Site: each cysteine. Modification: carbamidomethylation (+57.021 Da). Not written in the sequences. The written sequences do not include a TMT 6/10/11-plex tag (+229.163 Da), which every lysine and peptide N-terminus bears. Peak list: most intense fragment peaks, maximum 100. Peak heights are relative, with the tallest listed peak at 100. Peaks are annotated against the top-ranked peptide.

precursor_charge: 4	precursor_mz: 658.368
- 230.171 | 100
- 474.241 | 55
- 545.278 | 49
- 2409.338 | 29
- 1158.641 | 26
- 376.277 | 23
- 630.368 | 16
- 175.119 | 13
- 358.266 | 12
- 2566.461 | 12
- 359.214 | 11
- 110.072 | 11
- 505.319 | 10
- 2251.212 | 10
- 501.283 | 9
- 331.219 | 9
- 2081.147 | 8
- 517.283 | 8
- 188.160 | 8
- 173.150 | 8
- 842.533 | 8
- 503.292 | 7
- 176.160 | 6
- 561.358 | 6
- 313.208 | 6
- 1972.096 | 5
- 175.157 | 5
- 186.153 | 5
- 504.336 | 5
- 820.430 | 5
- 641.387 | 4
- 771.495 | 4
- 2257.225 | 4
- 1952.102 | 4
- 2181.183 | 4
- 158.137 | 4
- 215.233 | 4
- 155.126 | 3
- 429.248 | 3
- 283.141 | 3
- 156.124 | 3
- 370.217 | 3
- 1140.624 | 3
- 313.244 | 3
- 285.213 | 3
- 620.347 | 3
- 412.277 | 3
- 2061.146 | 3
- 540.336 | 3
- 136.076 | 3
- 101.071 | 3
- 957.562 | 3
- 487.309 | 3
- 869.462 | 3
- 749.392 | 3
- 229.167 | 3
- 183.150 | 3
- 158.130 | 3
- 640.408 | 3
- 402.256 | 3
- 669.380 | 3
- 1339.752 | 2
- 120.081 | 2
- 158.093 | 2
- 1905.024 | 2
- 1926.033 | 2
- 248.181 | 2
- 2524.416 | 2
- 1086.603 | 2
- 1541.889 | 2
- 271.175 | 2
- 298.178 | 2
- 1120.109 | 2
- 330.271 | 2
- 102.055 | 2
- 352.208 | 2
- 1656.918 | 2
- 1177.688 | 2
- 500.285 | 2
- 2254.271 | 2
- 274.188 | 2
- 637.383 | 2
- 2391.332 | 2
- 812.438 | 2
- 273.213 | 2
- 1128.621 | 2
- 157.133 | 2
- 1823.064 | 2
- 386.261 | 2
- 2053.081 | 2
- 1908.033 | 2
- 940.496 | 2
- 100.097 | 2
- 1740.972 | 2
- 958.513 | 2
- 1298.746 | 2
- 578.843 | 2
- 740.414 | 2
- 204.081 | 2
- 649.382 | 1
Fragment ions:
  376.277 y1
  505.319 y2
  620.347 y3
  749.392 y4
  820.430 y5
  1177.688 y6
  2254.271 y13
  358.266 y1-H2O
  487.309 y2-H2O
  412.277 b2-CH4SO
  540.336 b3-CH4SO
  669.380 b4-CH4SO
  740.414 b5-CH4SO
  869.462 b6-CH4SO
  101.071 immonium Q
  102.055 immonium E
  136.076 immonium Y
  230.171 tag ion
Rank 1: M(+15.99)VQEAEKYKAEDEK
Estimated probability: 90%
Formula: C104[13C]16H196N22[15N]4O36S
Monoisotopic mass: 2629.4444 Da
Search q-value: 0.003
From protein: Heat shock cognate 71 kDa protein (HSPA8, P11142)
Protein's organism: Homo sapiens
Observed mass: 2629.443 Da
Order not fixed by the main ion series: V2-Y8

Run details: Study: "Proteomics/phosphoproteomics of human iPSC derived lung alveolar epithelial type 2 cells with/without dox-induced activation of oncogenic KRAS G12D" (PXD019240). Taxon: Homo sapiens. Conditions of this sample: strain: iPSC line with NKX2-1 GFP and SFTPC tdTomato reporters; material: iPSC-derived alveolar epithelial type 2 cells; genotype: doxycycline-inducible KRAS G12D in AAVS1; extract: whole proteome; tmt mix: doxycycline vs vehicle. The protease used was trypsin. Acquired on Q Exactive HF-X. Charge deconvolution was applied to those fragments whose charge was readable.